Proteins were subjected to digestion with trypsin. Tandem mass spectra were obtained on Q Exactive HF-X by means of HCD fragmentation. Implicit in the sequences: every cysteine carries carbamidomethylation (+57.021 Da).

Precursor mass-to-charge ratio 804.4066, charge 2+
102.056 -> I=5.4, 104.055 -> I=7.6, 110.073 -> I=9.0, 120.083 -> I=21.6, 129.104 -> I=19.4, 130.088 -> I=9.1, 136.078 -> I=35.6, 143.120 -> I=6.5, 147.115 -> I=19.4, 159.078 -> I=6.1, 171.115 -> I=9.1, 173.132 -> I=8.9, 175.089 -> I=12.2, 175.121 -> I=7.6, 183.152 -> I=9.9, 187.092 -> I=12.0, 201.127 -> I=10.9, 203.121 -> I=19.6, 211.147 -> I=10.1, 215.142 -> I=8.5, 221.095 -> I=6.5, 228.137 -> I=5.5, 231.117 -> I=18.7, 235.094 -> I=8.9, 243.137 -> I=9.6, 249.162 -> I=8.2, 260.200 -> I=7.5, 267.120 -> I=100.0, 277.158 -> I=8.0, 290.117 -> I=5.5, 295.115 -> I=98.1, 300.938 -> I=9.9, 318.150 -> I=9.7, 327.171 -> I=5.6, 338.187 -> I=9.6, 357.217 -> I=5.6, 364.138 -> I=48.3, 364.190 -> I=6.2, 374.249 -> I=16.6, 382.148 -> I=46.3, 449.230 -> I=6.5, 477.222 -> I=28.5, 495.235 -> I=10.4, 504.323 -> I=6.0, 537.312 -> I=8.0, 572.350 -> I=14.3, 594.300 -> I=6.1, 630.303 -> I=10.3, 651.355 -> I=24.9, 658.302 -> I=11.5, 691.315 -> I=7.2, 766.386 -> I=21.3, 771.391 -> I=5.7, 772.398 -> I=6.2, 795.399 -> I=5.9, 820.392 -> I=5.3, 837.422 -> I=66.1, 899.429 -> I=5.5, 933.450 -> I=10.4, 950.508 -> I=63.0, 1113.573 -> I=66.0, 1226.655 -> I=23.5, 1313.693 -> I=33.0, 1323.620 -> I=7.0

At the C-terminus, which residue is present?
K (lysine).

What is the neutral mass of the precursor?
1606.799 Da. Working: subtract the proton mass 1.00728 from the m/z, then multiply by 2.

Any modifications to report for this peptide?
Yes, the following: oxidation on M1.

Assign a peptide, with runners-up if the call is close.
M[Oxidation]FSLYIADNYNLK
Confidence: 99%

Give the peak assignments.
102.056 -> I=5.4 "?", 104.055 -> I=7.6 "immonium M", 110.073 -> I=9.0 "?", 120.083 -> I=21.6 "immonium F", 129.104 -> I=19.4 "y1-H2O", 130.088 -> I=9.1 "y1-NH3", 136.078 -> I=35.6 "immonium Y", 143.120 -> I=6.5 "?", 147.115 -> I=19.4 "y1", 159.078 -> I=6.1 "?", 171.115 -> I=9.1 "?", 173.132 -> I=8.9 "int. SL-CO", 175.089 -> I=12.2 "?", 175.121 -> I=7.6 "?", 183.152 -> I=9.9 "?", 187.092 -> I=12.0 "?", 201.127 -> I=10.9 "int. SL", 203.121 -> I=19.6 "?", 211.147 -> I=10.1 "?", 215.142 -> I=8.5 "?", 221.095 -> I=6.5 "?", 228.137 -> I=5.5 "int. NL", 231.117 -> I=18.7 "b2-CH4SO", 235.094 -> I=8.9 "?", 243.137 -> I=9.6 "?", 249.162 -> I=8.2 "int. LY-CO", 260.200 -> I=7.5 "y2", 267.120 -> I=100.0 "a2", 277.158 -> I=8.0 "int. LY", 290.117 -> I=5.5 "?", 295.115 -> I=98.1 "b2", 300.938 -> I=9.9 "?", 318.150 -> I=9.7 "b3-CH4SO", 327.171 -> I=5.6 "?", 338.187 -> I=9.6 "?", 357.217 -> I=5.6 "y3-NH3", 364.138 -> I=48.3 "b3-H2O", 364.190 -> I=6.2 "int. SLY", 374.249 -> I=16.6 "y3", 382.148 -> I=46.3 "b3", 449.230 -> I=6.5 "?", 477.222 -> I=28.5 "b4-H2O", 495.235 -> I=10.4 "b4", 504.323 -> I=6.0 "?", 537.312 -> I=8.0 "y4", 572.350 -> I=14.3 "?", 594.300 -> I=6.1 "b5-CH4SO", 630.303 -> I=10.3 "a5", 651.355 -> I=24.9 "y5", 658.302 -> I=11.5 "b5", 691.315 -> I=7.2 "?", 766.386 -> I=21.3 "y6", 771.391 -> I=5.7 "b6", 772.398 -> I=6.2 "?", 795.399 -> I=5.9 "prec-H2O^2", 820.392 -> I=5.3 "y7-NH3", 837.422 -> I=66.1 "y7", 899.429 -> I=5.5 "?", 933.450 -> I=10.4 "?", 950.508 -> I=63.0 "y8", 1113.573 -> I=66.0 "y9", 1226.655 -> I=23.5 "y10", 1313.693 -> I=33.0 "y11", 1323.620 -> I=7.0 "?"

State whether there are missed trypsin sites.
No.

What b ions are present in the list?
b2, b3, b4, b5 and b6.

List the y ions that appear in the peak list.
y1, y2, y3, y4, y5, y6, y7, y8, y9, y10 and y11.